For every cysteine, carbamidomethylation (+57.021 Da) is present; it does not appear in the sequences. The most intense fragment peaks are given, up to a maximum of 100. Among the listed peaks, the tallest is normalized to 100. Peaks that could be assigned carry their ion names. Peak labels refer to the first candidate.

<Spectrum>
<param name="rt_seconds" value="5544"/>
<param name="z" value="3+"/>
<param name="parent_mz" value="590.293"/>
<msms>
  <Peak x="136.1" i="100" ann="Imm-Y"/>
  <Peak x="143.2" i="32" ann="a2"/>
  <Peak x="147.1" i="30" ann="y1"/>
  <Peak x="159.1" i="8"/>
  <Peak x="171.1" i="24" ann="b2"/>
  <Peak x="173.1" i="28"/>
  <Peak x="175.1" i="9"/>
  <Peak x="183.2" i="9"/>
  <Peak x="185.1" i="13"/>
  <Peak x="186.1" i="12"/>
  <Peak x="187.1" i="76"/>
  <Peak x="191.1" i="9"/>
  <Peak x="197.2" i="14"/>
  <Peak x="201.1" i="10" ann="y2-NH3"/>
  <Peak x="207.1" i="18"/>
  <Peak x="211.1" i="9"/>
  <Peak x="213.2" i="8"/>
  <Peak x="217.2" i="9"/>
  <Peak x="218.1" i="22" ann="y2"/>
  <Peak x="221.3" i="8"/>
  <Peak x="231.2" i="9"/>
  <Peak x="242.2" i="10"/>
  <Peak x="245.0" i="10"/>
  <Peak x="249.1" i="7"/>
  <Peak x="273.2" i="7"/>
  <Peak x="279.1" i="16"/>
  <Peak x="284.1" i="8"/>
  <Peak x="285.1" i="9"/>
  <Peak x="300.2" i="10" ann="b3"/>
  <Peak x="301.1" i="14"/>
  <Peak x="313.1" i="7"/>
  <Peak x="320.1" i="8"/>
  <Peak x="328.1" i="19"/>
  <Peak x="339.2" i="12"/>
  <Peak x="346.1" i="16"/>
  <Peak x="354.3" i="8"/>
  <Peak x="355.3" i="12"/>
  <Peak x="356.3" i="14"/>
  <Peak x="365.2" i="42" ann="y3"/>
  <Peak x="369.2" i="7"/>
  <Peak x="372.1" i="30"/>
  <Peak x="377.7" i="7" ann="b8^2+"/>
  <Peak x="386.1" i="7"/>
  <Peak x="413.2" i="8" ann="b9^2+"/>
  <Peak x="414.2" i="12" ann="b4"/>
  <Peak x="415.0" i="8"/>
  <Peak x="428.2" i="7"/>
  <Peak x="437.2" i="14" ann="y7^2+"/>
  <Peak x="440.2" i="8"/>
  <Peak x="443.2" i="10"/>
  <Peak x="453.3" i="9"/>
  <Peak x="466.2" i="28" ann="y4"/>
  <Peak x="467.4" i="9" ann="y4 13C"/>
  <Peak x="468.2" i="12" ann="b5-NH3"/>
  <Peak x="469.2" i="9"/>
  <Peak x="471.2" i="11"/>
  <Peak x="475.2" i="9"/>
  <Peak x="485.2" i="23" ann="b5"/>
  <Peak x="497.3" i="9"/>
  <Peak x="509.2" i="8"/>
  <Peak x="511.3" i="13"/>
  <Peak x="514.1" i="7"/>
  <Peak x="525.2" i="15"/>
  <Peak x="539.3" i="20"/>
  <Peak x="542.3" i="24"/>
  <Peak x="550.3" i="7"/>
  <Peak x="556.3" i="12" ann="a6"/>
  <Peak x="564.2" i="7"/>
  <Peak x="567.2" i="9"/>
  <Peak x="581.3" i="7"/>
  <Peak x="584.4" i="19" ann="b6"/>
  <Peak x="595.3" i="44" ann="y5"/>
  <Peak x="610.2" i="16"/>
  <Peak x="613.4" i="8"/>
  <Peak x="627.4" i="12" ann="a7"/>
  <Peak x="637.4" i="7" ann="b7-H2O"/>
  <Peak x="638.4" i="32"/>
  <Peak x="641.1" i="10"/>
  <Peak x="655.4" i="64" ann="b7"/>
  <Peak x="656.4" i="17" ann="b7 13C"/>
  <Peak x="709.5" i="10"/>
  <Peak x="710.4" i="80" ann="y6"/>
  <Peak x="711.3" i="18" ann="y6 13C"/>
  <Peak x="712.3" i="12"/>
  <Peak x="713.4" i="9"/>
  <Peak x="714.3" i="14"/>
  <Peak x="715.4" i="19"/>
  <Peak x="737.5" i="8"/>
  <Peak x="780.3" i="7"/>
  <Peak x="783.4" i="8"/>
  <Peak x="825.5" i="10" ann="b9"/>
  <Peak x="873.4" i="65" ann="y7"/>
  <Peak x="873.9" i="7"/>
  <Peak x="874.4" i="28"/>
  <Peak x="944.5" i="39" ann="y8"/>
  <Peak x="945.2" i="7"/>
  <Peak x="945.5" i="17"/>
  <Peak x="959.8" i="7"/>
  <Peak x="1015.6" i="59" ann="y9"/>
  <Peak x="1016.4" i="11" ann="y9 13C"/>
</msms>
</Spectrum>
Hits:
- IGENAVAVAAYDETFAK (prob. 99%)
Calculated monoisotopic mass: 1767.8679 Da
Explained intensity: 49%
Bonds covered: 15 of 16
Source protein: PCI domain-containing protein (AB1Y20_000231, A0AB34K7W8)
Residues: 113-129

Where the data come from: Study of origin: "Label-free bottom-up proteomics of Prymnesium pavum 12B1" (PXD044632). The origin of the sample is Prymnesium parvum. Experimental condition: strain: 12B1; material: lyophilized cell pellet; extract: tryptic peptides (urea/SDS lysate). Proteolytic enzyme: trypsin. Instrument and fragmentation method: Orbitrap Fusion, HCD. Fragment tolerance: 0.5 m/z.